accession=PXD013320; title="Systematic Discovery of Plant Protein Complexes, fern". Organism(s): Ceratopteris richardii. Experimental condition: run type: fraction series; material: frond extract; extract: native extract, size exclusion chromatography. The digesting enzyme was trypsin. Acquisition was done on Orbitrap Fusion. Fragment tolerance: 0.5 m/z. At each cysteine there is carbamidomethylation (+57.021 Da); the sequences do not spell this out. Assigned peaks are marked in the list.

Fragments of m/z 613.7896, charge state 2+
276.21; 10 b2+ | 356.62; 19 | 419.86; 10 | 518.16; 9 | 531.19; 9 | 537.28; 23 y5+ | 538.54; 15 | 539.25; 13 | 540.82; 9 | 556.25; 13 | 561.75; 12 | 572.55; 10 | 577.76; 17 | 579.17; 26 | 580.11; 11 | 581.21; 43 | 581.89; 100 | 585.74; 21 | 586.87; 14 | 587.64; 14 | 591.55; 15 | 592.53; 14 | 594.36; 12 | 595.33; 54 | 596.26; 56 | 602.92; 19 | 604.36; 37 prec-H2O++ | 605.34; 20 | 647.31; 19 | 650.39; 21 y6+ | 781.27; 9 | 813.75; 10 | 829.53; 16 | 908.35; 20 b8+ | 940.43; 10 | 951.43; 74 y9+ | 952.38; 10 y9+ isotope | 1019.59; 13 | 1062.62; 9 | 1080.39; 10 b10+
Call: M[Oxidation]KGDEIFAGDK [99%]
PTMs: oxidation on M1
Theoretical neutral mass: 1225.5649 Da
Error: -0.2 ppm
Backbone bonds with an ion: 5 of 10
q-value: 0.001
Protein: LysM domain-containing protein (KP509_16G001600, A0A8T2SW79)
Residues: 79-89
Organism: Ceratopteris richardii
Order not fixed by the main ion series: M1-K2, G3-E5, F7-A8, G9-D10